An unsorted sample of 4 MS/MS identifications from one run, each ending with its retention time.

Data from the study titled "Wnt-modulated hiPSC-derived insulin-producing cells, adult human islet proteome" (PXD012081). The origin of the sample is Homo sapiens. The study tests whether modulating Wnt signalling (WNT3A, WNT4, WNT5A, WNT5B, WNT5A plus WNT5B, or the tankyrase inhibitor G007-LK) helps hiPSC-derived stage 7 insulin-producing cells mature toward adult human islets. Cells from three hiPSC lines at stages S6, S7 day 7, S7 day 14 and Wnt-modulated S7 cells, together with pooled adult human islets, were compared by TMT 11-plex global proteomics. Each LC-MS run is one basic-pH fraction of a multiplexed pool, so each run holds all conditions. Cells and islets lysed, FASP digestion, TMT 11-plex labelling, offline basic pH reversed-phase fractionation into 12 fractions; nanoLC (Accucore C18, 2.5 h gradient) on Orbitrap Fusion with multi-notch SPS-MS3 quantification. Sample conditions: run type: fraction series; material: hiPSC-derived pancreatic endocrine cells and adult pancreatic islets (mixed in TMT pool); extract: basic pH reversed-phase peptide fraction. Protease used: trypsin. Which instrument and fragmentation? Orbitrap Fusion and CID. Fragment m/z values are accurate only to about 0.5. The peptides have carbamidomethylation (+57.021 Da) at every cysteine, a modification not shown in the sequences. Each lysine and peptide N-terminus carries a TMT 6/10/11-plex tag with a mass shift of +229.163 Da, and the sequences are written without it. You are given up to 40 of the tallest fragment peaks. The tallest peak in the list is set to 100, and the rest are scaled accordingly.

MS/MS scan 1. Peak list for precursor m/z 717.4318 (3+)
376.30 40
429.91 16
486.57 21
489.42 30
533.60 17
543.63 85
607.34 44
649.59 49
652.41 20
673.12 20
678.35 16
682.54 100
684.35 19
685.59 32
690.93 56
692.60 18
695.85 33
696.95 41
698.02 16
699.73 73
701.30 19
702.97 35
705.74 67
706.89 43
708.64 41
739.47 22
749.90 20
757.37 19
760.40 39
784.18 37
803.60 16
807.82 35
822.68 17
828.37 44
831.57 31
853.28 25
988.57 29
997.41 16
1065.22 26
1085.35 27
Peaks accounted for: y1 (376.30), b4(2+) (429.91), b5(2+) (486.57), y2 (489.42), y7(2+) (533.60), b6(2+) (543.63), b8(2+) (649.59), y3 (652.41), y4 or b3-H2O (739.47), b10(2+) (749.90), b3 (757.37), b11(2+) (831.57), y5 (853.28)
Candidate: KAVTLNPDNSYIK
Reliability: 99%
Eluted at 88.4 min

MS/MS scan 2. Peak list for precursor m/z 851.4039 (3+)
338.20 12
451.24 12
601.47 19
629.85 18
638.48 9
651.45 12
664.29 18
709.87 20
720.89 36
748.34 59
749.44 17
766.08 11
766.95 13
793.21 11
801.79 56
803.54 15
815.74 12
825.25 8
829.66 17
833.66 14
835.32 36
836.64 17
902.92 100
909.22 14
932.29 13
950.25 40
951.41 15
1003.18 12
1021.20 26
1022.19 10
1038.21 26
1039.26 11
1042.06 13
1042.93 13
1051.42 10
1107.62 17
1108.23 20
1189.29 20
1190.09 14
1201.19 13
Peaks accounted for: y2 (338.20), y3 (451.24), b10(2+) (709.87), y6 (748.34), y6+i (749.44), b11(2+) (766.08), b12(2+) (801.79), y7 (835.32), b14(2+) (902.92), b6 (909.22), y8-H2O (932.29), y8 (950.25), y9 or b7-NH3 (1021.20), b7 (1038.21), b7+i (1039.26), b17(2+) (1051.42), b18(2+) (1108.23), b19(2+) (1189.29), b8 (1201.19)
Candidate: YSPM(+15.99)NAEYGCLADSPSLLYR
Reliability: 99%
Eluted at 131.9 min

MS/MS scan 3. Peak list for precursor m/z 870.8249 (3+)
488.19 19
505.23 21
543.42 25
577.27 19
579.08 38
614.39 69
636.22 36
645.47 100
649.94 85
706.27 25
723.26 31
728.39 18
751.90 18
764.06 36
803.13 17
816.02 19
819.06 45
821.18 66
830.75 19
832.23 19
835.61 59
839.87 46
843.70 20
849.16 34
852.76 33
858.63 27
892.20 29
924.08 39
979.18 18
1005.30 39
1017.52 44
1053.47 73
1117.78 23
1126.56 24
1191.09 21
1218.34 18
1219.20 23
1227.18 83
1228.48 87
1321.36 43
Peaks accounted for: b2 (488.19), y3 (577.27), y7(2+) (645.47), y4 (706.27), b4 (764.06), y10(2+) (803.13), y5 (819.06), b10-H2O(2+) (830.75), b10(2+) (839.87), b5 (892.20), y12(2+) (924.08), b6 or y13(2+) (1005.30), b13(2+) (1017.52), y15(2+) (1126.56), b9 (1321.36)
Candidate: EEIYQLNSDKIIESNK
Reliability: 99%
Eluted at 114.5 min

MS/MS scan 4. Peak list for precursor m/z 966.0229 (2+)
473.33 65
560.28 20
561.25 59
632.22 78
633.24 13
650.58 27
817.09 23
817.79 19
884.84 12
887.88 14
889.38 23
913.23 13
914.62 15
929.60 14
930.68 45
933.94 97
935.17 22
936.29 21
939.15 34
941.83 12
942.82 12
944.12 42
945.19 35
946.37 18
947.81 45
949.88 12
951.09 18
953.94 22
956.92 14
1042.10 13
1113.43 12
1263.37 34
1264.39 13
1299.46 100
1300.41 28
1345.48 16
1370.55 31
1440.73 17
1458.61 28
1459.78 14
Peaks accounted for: y2 (473.33), b3 (561.25), b4 (632.22), b4+i (633.24), y10(2+) (650.58), y6 (889.38), b7 (913.23), precursor-H2O(2+) (956.92), b9 (1113.43), y10 (1299.46), y10+i (1300.41), b11 (1345.48), y11 (1370.55), b12-H2O (1440.73), b12 (1458.61), b12+i (1459.78)
Candidate: MAEAPPSEAMTLPK
Reliability: 99%
Eluted at 108.0 min